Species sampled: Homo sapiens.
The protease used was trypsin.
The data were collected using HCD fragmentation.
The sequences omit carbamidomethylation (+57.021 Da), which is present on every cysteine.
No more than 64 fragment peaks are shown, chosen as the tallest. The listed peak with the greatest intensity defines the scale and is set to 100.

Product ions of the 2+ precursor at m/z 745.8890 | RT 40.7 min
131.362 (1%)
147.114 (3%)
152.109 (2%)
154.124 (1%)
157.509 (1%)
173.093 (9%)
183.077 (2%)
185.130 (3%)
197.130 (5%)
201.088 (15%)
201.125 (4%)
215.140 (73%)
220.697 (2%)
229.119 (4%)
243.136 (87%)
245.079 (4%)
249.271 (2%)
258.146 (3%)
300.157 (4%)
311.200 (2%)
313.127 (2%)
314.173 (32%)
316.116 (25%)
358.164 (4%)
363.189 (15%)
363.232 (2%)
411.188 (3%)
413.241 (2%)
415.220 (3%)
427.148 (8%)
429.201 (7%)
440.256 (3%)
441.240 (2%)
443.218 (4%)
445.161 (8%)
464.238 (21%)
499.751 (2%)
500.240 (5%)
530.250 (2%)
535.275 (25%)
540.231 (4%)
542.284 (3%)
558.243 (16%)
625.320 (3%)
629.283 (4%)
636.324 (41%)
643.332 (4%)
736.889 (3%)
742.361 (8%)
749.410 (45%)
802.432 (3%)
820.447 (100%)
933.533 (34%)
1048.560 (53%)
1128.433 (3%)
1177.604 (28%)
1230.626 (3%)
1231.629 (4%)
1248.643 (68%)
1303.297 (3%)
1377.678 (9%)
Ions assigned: y1 (147.114); y3 (363.189); y4 (464.238); y5 (535.275); y6 (636.324); y7 (749.410); y8 (820.447); y9 (933.533); y10 (1048.560); y11 (1177.604); y12 (1248.643); y13 (1377.678); b2 (243.136); b3 (314.173); b4 (443.218); b5 (558.243); b7 (742.361); y2-H2O (258.146); y8-H2O (802.432); y12-H2O (1230.626); b5-H2O (540.231); a2 (215.140); a4 (415.220); a5 (530.250); precursor-H2O^2 (736.889); TA internal (173.093); EA-H2O internal (183.077); IA internal (185.130); EA internal (201.088); DI-CO internal (201.125); DI internal (229.119); ED internal (245.079); DIA internal (300.157); AED internal (316.116); EDI internal (358.164); DIAL internal (413.241); AEDI internal (429.201); EAED internal (445.161); y12-H2O isotope (1231.629)
Matches:
1) LEAEDIALTATSQ(+0.98)K | 99%
Elemental formula: C63H107N15O26 | Error: +8.2 ppm | Bonds covered: 12 of 13 | Protein match: Gamma-parvin (PARVG, Q9HBI0) | Position in protein: 90-103 | Organism: Homo sapiens | Observed mass: 1489.763 Da | Order taken from the database: S12-Q13